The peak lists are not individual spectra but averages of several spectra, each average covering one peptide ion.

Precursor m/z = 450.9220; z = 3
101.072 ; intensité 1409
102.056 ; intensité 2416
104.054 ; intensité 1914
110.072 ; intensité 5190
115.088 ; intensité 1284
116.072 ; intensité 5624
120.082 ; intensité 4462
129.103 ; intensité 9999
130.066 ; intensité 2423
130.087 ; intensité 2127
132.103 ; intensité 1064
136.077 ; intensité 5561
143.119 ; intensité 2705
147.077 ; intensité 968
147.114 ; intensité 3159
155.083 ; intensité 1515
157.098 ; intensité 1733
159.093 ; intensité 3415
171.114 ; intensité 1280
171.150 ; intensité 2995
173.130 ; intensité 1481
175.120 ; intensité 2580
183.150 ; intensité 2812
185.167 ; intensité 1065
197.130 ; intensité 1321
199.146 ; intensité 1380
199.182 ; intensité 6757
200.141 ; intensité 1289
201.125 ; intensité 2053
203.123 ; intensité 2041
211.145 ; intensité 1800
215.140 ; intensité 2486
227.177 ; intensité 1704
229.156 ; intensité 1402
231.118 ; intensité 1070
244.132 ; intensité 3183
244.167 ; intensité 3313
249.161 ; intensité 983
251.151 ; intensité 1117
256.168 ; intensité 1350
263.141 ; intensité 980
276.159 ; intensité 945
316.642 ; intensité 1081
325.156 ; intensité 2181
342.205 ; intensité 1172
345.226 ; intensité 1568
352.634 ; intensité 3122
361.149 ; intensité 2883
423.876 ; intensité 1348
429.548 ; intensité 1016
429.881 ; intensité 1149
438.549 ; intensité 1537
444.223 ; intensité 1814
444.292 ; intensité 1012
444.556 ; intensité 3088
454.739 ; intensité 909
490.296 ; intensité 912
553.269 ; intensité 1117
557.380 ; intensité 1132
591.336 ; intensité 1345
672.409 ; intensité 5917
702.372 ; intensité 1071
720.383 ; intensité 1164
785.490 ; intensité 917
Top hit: GVVVYLETTIEK (confidence 99%)
Molecular formula: C62H103N13O20; Calculated mass: 1349.7442 Da; From protein: Shikimate kinase 1 (aroK, P0A6D7); Residues: 98-109; Species: Escherichia coli
Ions assigned: 102.056 = E immonium, 129.103 = a2, 130.087 = y1-NH3, 136.077 = Y immonium, 147.114 = y1, 157.098 = b2, 256.168 = b3, 276.159 = y2, 490.296 = y4, 591.336 = y5, 702.372 = y6-H2O, 720.383 = y6

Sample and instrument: The sample was taken from Escherichia coli. Method used for fragmentation: HCD.